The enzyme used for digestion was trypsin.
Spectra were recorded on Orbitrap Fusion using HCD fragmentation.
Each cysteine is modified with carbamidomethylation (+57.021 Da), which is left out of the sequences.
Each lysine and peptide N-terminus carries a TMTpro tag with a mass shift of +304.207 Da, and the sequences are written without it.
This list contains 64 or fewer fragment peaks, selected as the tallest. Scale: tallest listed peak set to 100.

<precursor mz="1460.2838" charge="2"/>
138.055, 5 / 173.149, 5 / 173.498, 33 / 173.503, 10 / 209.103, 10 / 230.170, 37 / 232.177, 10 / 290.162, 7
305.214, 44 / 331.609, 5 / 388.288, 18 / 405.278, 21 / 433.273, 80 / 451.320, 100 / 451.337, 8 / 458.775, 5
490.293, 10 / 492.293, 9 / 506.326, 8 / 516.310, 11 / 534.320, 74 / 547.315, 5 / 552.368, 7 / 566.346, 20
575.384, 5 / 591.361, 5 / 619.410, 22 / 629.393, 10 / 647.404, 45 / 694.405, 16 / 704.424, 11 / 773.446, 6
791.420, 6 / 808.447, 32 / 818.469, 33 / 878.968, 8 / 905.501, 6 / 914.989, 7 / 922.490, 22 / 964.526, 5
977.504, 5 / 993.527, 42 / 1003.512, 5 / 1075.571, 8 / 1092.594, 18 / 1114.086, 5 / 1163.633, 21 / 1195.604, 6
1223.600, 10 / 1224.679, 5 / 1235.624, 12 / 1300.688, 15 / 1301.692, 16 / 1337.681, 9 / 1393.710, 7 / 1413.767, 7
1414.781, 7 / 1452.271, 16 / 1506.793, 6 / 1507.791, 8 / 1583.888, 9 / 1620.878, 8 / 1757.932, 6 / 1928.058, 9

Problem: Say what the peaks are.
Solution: y1 (451.320) | y2 (566.346) | y3 (694.405) | y4 (808.447) | y5 (922.490) | y6 (993.527) | y7 (1092.594) | y8 (1163.633) | y9 (1300.688) | y10 (1413.767) | y12 (1583.888) | b1 (433.273) | b2 (534.320) | b3 (647.404) | b4 (704.424) | b5 (818.469) | b6 (905.501) | b9 (1223.600) | b11 (1393.710) | b12 (1506.793) | b14^2+ (878.968) | y4-17 (791.420) | y7-17 (1075.571) | b2-18 (516.310) | b3-18 (629.393) | a1 (405.278) | a2 (506.326) | a3 (619.410) | a9 (1195.604) | internal HA (209.103) | whole tag (305.214) | y9 isotope (1301.692) | y10 isotope (1414.781) | b12 isotope (1507.791)

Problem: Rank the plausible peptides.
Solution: QTIGNSCGTIGLIHAVANNQDK
Match confidence: 99%
Alternatives: none in contention

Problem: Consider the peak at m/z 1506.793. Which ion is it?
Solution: The peak at m/z 1506.793 comes from b12, that is, the first 12 residues (QTIGNSCGTIGL), charge 1+.

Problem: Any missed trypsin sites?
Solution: No.

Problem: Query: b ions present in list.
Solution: b1, b2, b3, b4, b5, b6, b9, b11, b12 and b14.

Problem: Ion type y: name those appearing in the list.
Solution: y1, y2, y3, y4, y5, y6, y7, y8, y9, y10 and y12.